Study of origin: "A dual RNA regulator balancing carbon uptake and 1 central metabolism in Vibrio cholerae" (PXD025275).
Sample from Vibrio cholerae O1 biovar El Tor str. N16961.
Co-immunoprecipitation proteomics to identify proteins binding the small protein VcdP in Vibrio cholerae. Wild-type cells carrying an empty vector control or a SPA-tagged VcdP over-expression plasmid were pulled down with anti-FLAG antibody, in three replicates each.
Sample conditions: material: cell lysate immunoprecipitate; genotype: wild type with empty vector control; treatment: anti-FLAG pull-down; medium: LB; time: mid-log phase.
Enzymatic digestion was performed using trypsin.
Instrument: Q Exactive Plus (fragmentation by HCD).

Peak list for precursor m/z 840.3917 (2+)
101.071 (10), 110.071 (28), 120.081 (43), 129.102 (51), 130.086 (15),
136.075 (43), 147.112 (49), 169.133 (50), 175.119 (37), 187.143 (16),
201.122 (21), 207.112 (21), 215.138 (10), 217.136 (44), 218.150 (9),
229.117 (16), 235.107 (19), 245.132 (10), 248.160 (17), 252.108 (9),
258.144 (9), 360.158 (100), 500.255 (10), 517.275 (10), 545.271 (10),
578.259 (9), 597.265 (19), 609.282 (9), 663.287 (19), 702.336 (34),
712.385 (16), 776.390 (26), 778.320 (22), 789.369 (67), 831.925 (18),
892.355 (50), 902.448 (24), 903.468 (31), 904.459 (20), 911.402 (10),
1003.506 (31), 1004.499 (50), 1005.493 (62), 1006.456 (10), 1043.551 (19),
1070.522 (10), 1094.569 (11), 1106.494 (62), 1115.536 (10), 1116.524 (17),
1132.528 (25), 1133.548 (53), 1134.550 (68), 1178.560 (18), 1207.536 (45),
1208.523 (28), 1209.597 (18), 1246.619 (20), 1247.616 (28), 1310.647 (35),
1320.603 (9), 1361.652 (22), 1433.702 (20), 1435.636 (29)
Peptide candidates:
  LMDLTTLNDNDTDAK: 0.99
Modifications: none
Chemical formula: C68H114N18O29S
Calculated mass: 1678.7720 Da
Precursor mass error: -1.9 ppm
Intensity explained: 32%
Bonds covered: 9 of 14
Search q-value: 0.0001
Organism: Vibrio cholerae
Precursor neutral mass: 1678.769 Da
Order taken from the database: L1-M2, T6-L7, N10-D13
Marked peaks: y1 = 147.112 | y2 = 218.150 | y6 = 663.287 | y7 = 778.320 | y8 = 892.355 | y10 = 1106.494 | y11 = 1207.536 | y12 = 1320.603 | y13 = 1435.636 | b2 = 245.132 | b3 = 360.158 | b8 = 902.448 | y1-H2O = 129.102 | y1-NH3 = 130.086 | y2-NH3 = 201.122 | a2 = 217.136